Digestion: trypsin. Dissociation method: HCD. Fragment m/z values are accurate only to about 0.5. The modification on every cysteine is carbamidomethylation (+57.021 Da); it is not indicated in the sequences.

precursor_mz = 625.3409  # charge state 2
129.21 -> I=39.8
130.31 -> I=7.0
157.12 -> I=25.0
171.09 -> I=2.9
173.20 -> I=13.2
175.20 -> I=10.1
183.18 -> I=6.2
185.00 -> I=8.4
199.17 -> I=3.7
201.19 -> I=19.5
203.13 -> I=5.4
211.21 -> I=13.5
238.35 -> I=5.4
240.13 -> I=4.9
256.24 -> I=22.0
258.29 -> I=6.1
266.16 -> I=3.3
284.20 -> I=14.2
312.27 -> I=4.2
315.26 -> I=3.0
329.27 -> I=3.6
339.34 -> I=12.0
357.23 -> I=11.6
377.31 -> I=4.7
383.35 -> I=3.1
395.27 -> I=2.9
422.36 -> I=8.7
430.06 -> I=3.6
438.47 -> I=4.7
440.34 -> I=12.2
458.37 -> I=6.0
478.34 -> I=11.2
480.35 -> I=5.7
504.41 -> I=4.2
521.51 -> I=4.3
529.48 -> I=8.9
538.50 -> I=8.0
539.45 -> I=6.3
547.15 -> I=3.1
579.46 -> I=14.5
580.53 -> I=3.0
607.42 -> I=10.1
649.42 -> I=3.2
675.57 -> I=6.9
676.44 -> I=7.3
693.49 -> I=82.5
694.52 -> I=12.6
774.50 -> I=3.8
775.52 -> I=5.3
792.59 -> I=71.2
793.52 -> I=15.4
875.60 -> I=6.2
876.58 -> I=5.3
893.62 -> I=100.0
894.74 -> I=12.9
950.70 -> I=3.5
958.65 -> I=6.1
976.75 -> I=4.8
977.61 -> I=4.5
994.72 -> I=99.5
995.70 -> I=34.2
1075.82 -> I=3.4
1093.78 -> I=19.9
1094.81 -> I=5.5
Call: GVVTTVNTTTTR
Confidence: near certain, 99%
Calculated monoisotopic mass: 1248.6674 Da; Intensity explained: 77%; Cleavages seen: 9 of 11; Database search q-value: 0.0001; Species: Deinococcus radiodurans; Neutral mass: 1248.667 Da; Residues whose order the peaks leave open: G1-V2
Fragment annotation: 175.20 [y1], 377.31 [y3], 478.34 [y4], 579.46 [y5], 693.49 [y6], 792.59 [y7], 893.62 [y8], 994.72 [y9], 1093.78 [y10], 157.12 [b2], 256.24 [b3], 357.23 [b4], 458.37 [b5], 258.29 [y2-H2O], 676.44 [y6-NH3], 774.50 [y7-H2O], 775.52 [y7-NH3], 875.60 [y8-H2O], 538.50 [y10-H2O(2+)], 238.35 [b3-H2O], 339.34 [b4-H2O], 440.34 [b5-H2O], 129.21 [a2], 329.27 [a4], 529.48 [a6], 580.53 [y5 iso1], 694.52 [y6 iso1], 793.52 [y7 iso1], 894.74 [y8 iso1], 995.70 [y9 iso1], 1094.81 [y10 iso1]